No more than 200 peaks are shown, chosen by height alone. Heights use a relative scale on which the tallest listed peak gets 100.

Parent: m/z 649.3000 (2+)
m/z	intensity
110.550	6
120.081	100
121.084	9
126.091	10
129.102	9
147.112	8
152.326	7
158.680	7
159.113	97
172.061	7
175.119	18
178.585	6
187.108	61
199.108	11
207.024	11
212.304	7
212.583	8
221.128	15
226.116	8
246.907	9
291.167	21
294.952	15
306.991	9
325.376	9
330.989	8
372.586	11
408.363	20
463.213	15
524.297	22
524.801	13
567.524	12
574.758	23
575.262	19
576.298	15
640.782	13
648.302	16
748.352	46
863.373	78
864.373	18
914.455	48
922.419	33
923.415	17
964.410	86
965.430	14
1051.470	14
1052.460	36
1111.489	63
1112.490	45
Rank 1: SVFTDGDLGDSGK
Probability correct: 0.99
Chemical formula: C54H84N14O23; Intensity explained: 59%; Bonds covered: 8 of 12; Protein match: Clustered mitochondria protein homolog (CLUH, O75153); Residues: 160-172; Observed mass: 1296.585 Da
Peak labels:
mz,ion
120.081,imm. F
121.084,imm. F isotope
129.102,y1-H2O
147.112,y1
159.113,a2
187.108,b2
291.167,y3
463.213,y5
576.298,y6
640.782,precursor-NH3 2+
748.352,y8
863.373,y9
864.373,y9 isotope
964.410,y10
1111.489,y11
1112.490,y11 isotope

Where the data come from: The sample is from Homo sapiens. Fragmentation mode: HCD.